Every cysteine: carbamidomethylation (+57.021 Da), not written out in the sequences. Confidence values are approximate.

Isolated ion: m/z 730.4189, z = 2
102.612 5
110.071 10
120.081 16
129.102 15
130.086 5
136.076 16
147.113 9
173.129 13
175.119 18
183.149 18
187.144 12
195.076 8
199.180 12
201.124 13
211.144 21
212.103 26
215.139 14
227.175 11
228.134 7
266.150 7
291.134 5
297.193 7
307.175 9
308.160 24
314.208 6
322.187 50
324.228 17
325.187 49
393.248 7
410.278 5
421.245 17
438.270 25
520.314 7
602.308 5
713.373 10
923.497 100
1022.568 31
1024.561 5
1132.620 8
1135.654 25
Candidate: NPLLVPLLYDFR
How sure: very strong
Not ruled out: nothing close
PTMs: none
Calculated monoisotopic mass: 1458.8235 Da
Matched intensity: 77%
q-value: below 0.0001
Taxon: Homo sapiens
Fragment annotation: y1 +R = 175.119, y2 +F = 322.187, y7 = 923.497, y8 +V = 1022.568, y9 +L = 1135.654, b2 +NP = 212.103, b3 +L = 325.187, b4 +L = 438.270, b2-NH3 = 195.076, b3-H2O = 307.175, b3-NH3 = 308.160, b4-NH3 = 421.245, b5-NH3 = 520.314, a3 = 297.193, a4 = 410.278, int PL-CO = 183.149, int LL-CO = 199.180, int PL = 211.144, int LL = 227.175, int PLL = 324.228, Imm-F = 120.081, Imm-Y = 136.076

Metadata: The biological source of the sample is Homo sapiens. The peptides result from digestion with trypsin. Acquisition: HCD on Q Exactive Plus.